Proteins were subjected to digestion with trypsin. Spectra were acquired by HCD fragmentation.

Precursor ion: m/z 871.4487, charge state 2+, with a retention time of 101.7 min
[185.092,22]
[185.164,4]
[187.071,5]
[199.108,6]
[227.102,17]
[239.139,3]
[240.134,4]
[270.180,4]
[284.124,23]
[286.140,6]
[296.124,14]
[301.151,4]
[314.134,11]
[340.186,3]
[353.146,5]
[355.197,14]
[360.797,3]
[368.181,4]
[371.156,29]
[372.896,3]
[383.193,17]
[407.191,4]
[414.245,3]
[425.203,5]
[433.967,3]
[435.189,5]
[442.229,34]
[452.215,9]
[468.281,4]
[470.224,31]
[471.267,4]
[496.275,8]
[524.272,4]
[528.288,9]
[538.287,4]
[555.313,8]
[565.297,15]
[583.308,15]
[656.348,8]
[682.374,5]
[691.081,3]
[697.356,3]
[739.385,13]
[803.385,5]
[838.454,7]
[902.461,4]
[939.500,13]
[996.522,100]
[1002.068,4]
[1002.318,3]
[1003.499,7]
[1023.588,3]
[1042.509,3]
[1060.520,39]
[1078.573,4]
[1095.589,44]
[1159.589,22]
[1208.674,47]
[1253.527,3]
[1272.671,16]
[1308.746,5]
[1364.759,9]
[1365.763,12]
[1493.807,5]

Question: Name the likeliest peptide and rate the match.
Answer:
#1 SPEGVLVGTVM[Oxidation]QGGPAAR - 99%

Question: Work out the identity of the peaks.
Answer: 414.25: y4; 471.27: y5 +G; 528.29: y6 +G; 656.35: y7 +Q; 803.39: y8 +M[Oxidation]; 1003.50: y10 +TV; 1060.52: y11 +G; 1159.59: y12 +V; 1272.67: y13 +L; 185.09: b2 +SP; 314.13: b3 +E; 371.16: b4 +G; 470.22: b5 +V; 583.31: b6 +L; 682.37: b7 +V; 739.39: y8-CH4SO; 838.45: y9-CH4SO; 939.50: y10-CH4SO; 996.52: y11-CH4SO; 1042.51: y11-H2O; 1095.59: y12-CH4SO; 1208.67: y13-CH4SO; 1364.76: y15-CH4SO; 1493.81: y16-CH4SO; 296.12: b3-H2O; 353.15: b4-H2O; 452.22: b5-H2O; 565.30: b6-H2O; 286.14: a3; 442.23: a5; 555.31: a6; 187.07: int. EG; 199.11: int. PE-CO; 227.10: int. PE; 240.13: int. PAA; 270.18: int. GVL; 284.12: int. PEG; 383.19: int. PEGV; 496.28: int. PEGVL; 1365.76: y15-CH4SO 13C

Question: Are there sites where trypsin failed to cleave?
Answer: None.

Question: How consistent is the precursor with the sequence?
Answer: A theoretical m/z of 871.4487 puts the error at 0.0 ppm.

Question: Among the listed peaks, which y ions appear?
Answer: y4, y5, y6, y7, y8, y10, y11, y12 and y13.

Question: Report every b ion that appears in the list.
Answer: b2, b3, b4, b5, b6 and b7.